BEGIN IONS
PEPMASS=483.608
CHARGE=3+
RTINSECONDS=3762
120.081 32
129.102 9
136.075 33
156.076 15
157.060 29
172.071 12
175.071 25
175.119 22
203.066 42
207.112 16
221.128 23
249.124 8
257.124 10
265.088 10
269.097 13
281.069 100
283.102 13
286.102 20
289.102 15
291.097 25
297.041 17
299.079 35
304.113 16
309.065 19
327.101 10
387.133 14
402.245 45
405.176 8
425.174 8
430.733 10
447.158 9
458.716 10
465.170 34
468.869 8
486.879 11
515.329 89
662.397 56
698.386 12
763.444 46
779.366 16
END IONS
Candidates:
  KPLQEVEIAAITH: low, 40%
Measured neutral mass: 1447.802 Da
Assigned peaks: y4++ 221.128; y1 156.076; y2 257.124

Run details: The specimen is from Homo sapiens. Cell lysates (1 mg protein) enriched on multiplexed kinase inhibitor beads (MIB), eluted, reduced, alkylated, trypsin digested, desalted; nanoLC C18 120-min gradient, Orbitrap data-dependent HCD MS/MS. Experimental condition: strain: hTERT ipn02.3 2lambda Schwann cell line; material: cultured Schwann cells; genotype: NF2 knockout; clone: NF2 knockout clone 3; medium: DMEM with 10% fetal bovine serum; extract: multiplexed kinase inhibitor bead (MIB) enrichment. Digestion protease: trypsin. The fragmentation method was HCD, and the measurements were made on Q Exactive HF.